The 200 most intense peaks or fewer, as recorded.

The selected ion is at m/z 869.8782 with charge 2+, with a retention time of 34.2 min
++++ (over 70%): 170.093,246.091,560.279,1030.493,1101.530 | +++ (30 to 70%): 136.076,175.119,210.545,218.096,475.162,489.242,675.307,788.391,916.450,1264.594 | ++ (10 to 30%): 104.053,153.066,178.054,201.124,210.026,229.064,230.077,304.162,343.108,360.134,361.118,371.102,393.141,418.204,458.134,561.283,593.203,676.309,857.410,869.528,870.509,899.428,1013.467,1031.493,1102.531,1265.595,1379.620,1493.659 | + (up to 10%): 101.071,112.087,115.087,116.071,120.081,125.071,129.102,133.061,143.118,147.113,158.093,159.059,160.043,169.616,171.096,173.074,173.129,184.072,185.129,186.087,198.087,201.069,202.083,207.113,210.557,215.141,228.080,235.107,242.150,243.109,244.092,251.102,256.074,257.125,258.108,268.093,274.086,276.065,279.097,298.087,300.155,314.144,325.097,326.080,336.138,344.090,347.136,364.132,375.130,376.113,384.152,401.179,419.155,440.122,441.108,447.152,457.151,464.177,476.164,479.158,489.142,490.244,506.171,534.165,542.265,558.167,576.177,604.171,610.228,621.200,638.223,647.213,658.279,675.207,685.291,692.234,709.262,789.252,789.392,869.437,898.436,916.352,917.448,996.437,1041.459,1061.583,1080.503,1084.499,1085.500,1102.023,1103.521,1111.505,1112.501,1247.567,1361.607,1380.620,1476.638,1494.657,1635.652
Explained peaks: {"175.119": "y1", "304.162": "y2", "418.204": "y3", "489.242": "y4", "560.279": "y5", "675.307": "y6", "788.391": "y7", "916.450": "y8", "1030.493": "y9", "1101.530": "y10", "1264.594": "y11", "1379.620": "y12", "1493.659": "y13", "246.091": "b2", "360.134": "b3", "475.162": "b4", "638.223": "b5", "709.262": "b6", "158.093": "y1-NH3", "401.179": "y3-NH3", "542.265": "y5-H2O", "658.279": "y6-NH3", "898.436": "y8-H2O", "899.428": "y8-NH3", "1013.467": "y9-NH3", "1084.499": "y10-NH3", "1247.567": "y11-NH3", "1361.607": "y12-H2O", "1476.638": "y13-NH3", "228.080": "b2-H2O", "229.064": "b2-NH3", "343.108": "b3-NH3", "457.151": "b4-H2O", "458.134": "b4-NH3", "621.200": "b5-NH3", "692.234": "b6-NH3", "218.096": "a2", "610.228": "a5", "186.087": "int. AN", "202.083": "int. ND-CO", "207.113": "int. YA-CO", "230.077": "int. ND", "235.107": "int. YA", "242.150": "int. QL", "243.109": "int. NQ", "244.092": "int. NE", "251.102": "int. DY-CO", "257.125": "int. AAN", "258.108": "int. DAA", "279.097": "int. DY", "300.155": "int. LDA", "314.144": "int. ANQ", "361.118": "int. MND", "393.141": "int. NDY", "464.177": "int. NDYA", "101.071": "Imm-Q", "104.053": "Imm-M", "112.087": "Imm-R-NH3", "136.076": "Imm-Y", "476.164": "b4+i", "490.244": "y4+i", "561.283": "y5+i", "676.309": "y6+i", "789.392": "y7+i", "917.448": "y8+i", "1031.493": "y9+i", "1085.500": "y10-NH3+i", "1102.531": "y10+i", "1265.595": "y11+i", "1380.620": "y12+i", "1494.657": "y13+i"}
Candidate: NMNDYANQLDAANER
Reliability: confident
Modified residues: none
Chemical formula: C69H107N23O28S
Calculated monoisotopic mass: 1737.7377 Da
Precursor mass error: +2.4 ppm
Bond coverage: 13 of 14
Order not shown by the fragments: N1-M2

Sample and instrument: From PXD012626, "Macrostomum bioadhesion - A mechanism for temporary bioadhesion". The biological source of the sample is Macrostomum lignano. Sample details: strain: DV1; material: tail tissue; extract: deglycosylated. The digesting enzyme was trypsin. The spectra come from Q Exactive, and fragmentation was by HCD.